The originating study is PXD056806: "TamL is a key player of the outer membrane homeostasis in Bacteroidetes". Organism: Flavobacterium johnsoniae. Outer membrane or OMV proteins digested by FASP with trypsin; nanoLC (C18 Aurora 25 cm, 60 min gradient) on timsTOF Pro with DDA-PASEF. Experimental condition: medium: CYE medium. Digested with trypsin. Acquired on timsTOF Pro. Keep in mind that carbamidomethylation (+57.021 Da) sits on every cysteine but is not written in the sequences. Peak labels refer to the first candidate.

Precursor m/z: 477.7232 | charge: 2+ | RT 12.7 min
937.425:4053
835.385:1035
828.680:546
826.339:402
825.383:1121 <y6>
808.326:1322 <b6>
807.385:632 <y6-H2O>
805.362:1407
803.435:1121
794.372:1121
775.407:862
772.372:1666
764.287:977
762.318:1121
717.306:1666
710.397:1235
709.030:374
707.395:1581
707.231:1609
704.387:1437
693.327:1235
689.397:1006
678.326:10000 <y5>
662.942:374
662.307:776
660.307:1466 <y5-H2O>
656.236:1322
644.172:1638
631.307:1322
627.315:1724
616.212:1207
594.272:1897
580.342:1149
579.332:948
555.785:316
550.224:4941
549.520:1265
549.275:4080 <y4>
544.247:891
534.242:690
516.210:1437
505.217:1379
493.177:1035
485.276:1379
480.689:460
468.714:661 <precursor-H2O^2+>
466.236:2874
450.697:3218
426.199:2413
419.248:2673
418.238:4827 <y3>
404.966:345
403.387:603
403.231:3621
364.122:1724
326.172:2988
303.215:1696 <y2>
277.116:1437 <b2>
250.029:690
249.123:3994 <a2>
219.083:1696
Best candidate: EFEMDRK
Assignment confidence: 99%
Could also be: none
Molecular formula: C40H63N11O14S
Mass error: +4.4 ppm
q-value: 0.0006
Observed mass: 953.432 Da
Order not shown by the fragments: none